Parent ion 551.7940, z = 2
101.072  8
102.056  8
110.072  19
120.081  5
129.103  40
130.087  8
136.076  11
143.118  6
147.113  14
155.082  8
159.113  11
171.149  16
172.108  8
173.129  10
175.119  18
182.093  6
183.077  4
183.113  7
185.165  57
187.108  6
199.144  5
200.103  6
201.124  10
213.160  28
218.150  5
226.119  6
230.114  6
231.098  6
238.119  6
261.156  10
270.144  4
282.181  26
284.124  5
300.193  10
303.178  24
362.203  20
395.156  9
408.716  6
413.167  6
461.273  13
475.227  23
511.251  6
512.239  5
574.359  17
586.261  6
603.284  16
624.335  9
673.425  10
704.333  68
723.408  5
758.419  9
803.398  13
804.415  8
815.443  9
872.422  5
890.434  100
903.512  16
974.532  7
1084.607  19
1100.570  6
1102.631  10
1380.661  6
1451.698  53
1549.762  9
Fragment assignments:
y1: 175.119
y3: 303.178
y5: 475.227
y5 2+: 238.119
y6: 603.284
y7: 704.333
y8: 803.398
y9: 890.434
b2: 213.160
b3: 300.193
y6-NH3: 586.261
y9-H2O: 872.422
b3-H2O: 282.181
a2: 185.165
int SV-CO: 159.113
int LS-CO: 173.129
int LS-H2O: 183.113
int SV: 187.108
int LS: 201.124
int TQ: 230.114
immonium Q: 101.072
Potential peptides:
#1 VLSVTQGDAGR (near certain, 99%)
Formula: C45H79N15O17
Explained intensity: 50%
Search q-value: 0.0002
Protein match: MEX67-like NTF2-like domain-containing protein (Tb11.22.0004, Q386S2)
Position in protein: 356-366

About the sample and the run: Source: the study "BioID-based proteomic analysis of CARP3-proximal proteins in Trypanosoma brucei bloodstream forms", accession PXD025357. Sample from Trypanosoma brucei. Recorded for this sample: material: cells; time: bloodstream form. The enzyme used for digestion was trypsin. These spectra were measured on Q Exactive. The software merged each recognised isotope cluster into one peak at charge 1.